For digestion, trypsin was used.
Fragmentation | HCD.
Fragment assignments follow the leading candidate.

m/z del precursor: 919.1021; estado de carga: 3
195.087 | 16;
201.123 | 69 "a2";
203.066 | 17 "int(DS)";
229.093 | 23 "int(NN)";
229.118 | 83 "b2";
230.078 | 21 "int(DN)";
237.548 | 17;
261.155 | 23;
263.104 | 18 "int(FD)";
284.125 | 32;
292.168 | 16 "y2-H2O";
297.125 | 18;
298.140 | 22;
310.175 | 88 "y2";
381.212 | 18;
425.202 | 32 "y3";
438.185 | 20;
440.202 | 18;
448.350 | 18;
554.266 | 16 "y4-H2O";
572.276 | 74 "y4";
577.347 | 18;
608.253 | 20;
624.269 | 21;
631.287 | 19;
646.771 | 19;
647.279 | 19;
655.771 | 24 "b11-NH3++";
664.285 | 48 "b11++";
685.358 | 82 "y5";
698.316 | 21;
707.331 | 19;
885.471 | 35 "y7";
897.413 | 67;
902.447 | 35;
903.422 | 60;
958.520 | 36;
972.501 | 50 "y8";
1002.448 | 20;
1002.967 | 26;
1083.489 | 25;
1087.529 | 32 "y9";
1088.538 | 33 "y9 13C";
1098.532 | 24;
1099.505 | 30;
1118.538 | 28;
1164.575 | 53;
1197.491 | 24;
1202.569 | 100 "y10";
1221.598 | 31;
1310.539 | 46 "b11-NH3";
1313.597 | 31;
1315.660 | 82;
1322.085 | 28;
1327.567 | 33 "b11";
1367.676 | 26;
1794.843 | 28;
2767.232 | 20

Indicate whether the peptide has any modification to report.
The answer is no.

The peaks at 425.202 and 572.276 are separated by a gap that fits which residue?
The residue mass of phenylalanine (F) is 147.068, which matches the gap of 147.074.

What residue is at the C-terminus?
Lysine (K)

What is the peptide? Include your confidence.
IDNNDNYIHNNIIDDSSILFDYK
ID confidence: 99%

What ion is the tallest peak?
m/z: 1202.569 | Ion: y10 | Description: the last 10 residues (DDSSILFDYK), charge 1+

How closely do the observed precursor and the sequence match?
The calculated m/z is 919.0997, so the error is +2.6 ppm.

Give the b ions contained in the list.
b2 and b11.

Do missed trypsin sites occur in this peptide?
The peptide contains none.